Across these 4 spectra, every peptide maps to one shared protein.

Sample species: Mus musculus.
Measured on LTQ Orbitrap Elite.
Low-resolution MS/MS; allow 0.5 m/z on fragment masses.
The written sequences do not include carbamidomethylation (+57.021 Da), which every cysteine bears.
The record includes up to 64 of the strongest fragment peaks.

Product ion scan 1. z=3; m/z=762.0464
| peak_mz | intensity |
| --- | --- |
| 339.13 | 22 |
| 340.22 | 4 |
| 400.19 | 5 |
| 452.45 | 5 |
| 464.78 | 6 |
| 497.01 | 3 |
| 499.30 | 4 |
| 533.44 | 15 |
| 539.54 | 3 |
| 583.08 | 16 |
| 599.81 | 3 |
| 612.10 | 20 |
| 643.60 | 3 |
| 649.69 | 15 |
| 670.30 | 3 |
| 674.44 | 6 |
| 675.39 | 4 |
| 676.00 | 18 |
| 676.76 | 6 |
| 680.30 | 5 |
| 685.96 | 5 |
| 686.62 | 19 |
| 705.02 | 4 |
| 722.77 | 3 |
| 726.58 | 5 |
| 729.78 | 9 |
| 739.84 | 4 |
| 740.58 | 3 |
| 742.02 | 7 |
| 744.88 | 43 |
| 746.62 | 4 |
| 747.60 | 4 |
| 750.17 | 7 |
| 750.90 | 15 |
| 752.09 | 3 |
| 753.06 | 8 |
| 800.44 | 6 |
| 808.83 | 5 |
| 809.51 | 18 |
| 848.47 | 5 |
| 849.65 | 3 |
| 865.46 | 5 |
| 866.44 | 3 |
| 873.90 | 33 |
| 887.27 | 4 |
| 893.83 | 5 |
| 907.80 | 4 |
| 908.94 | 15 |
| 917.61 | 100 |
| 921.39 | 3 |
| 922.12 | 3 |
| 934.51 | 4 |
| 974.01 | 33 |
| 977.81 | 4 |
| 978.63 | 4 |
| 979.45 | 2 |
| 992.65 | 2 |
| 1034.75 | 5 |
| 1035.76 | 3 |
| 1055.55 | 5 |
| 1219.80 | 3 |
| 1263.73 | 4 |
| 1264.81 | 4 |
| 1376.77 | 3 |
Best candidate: (-nh3)-QVQLSEEHWVHESGRPVQR - 0.99
What each peak is:
| m/z | ion |
|---|---|
| 339.13 | b3 |
| 452.45 | b4 |
| 499.30 | y4 |
| 533.44 | y9++ |
| 583.08 | y10++ |
| 612.10 | y15+++ |
| 649.69 | y16+++ |
| 676.00 | y11++ |
| 744.88 | y12++ |
| 808.83 | y13++ |
| 873.90 | y14++ |
| 934.51 | b8 |
| 1055.55 | b18++ |

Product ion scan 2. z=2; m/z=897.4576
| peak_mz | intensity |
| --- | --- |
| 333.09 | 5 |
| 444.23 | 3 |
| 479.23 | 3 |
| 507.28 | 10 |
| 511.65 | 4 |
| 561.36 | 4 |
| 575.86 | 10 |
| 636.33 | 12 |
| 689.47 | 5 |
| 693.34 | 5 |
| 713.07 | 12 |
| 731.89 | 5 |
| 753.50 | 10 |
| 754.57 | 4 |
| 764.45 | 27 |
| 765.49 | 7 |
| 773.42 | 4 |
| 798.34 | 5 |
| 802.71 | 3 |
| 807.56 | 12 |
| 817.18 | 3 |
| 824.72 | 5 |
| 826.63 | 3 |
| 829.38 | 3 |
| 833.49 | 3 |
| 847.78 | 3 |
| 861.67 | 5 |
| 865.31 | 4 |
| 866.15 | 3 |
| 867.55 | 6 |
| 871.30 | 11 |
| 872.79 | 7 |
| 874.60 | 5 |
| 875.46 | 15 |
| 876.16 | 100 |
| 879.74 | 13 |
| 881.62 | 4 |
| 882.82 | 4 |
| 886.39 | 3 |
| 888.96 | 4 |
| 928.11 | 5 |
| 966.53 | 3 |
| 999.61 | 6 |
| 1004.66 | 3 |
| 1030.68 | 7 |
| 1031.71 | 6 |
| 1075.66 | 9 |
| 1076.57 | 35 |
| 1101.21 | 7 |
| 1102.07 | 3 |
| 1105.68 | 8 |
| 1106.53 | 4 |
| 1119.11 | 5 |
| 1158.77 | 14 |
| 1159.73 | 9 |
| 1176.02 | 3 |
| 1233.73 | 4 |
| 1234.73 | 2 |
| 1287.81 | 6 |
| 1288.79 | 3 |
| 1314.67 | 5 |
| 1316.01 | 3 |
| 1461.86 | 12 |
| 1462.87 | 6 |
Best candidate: (-nh3)-CLIHEGAMPIKVEWK - 0.99
What each peak is:
| m/z | ion |
|---|---|
| 444.23 | y3-H2O |
| 507.28 | b4 |
| 561.36 | y4 |
| 636.33 | b5 |
| 689.47 | y5 |
| 693.34 | b6 |
| 713.07 | y12++ |
| 764.45 | b7 |
| 765.49 | b7 iso1 |
| 802.71 | y6 |
| 881.62 | y7-H2O |
| 1030.68 | y8 |
| 1105.68 | b10 |
| 1106.53 | b10 iso1 |
| 1158.77 | y10 |
| 1159.73 | y10 iso1 |
| 1233.73 | b11 |
| 1234.73 | b11 iso1 |
| 1287.81 | y11 |
| 1288.79 | y11 iso1 |
| 1314.67 | b12-H2O |
| 1461.86 | b13 |
| 1462.87 | b13 iso1 |

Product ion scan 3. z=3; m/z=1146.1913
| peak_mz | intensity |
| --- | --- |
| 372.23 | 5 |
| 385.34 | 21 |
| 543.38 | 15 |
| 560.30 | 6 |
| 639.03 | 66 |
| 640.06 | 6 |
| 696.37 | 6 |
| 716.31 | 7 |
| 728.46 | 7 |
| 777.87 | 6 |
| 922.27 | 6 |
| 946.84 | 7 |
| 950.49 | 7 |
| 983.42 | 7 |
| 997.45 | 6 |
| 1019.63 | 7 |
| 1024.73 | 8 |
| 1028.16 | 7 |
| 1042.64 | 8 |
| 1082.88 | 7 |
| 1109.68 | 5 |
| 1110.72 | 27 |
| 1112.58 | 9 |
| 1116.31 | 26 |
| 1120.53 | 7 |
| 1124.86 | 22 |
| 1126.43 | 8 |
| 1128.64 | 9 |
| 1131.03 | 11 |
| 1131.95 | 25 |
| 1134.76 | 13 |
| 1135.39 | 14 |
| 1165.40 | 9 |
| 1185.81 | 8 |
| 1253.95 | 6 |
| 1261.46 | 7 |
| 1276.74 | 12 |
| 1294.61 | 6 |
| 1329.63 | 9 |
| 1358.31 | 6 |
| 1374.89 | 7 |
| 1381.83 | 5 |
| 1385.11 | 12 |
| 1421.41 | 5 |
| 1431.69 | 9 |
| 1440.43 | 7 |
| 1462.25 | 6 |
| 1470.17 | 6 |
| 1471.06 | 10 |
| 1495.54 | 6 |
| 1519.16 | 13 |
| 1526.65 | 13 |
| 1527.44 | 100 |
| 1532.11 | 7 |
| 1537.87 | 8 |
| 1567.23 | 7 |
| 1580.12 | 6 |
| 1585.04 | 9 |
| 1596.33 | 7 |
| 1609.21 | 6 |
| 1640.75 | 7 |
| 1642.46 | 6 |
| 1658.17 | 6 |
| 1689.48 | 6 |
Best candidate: RLDLTYSFLGSQGVGQCYDSSPCERQPCR - 0.99
What each peak is:
| m/z | ion |
|---|---|
| 385.34 | b3 |
| 560.30 | y4 |
| 639.03 | y10++ |
| 696.37 | y11++ |
| 716.31 | y5 |
| 777.87 | y12++ |
| 950.49 | y15++ |
| 1109.68 | b9 |
| 1124.86 | b20++ |
| 1276.74 | y10 |
| 1294.61 | y22++ |
| 1381.83 | b12 |
| 1470.17 | y25++ |
| 1526.65 | y26++ |
| 1537.87 | b14 |
| 1640.75 | y28++ |

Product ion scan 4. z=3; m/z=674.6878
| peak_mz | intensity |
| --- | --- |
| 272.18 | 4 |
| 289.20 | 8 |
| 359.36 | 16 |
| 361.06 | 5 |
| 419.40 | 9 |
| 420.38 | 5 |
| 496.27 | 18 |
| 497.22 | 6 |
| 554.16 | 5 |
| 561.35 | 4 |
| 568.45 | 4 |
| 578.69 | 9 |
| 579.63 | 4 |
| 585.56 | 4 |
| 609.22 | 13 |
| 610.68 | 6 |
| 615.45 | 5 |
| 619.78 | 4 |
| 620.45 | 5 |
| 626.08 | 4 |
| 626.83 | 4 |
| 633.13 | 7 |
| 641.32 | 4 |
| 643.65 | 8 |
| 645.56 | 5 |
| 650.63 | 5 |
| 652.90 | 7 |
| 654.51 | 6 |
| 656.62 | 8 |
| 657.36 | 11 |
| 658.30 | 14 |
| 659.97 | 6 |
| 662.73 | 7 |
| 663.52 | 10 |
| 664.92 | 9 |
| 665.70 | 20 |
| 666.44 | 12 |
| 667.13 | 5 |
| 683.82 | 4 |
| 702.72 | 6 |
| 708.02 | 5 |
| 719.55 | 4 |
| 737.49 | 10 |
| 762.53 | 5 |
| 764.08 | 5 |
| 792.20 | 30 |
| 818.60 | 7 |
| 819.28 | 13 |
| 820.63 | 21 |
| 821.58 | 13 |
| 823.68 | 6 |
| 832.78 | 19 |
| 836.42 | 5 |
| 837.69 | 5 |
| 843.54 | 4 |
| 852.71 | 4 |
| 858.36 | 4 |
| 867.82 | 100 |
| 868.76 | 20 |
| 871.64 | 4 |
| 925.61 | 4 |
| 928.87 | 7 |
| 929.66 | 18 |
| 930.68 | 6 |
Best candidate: CQPLTKESLEVQIHPSR - 0.99
What each peak is:
| m/z | ion |
|---|---|
| 272.18 | b2-NH3 |
| 289.20 | b2 |
| 359.36 | y3 |
| 496.27 | y4 |
| 497.22 | y4 iso1 |
| 609.22 | y5 |
| 737.49 | y6 |
| 762.53 | y13++ |
| 764.08 | b13++ |
| 819.28 | y14++ |
| 832.78 | b14++ |
| 836.42 | y7 |
| 867.82 | y15++ |

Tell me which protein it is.
Basement membrane-specific heparan sulfate proteoglycan core protein (Hspg2, Q05793).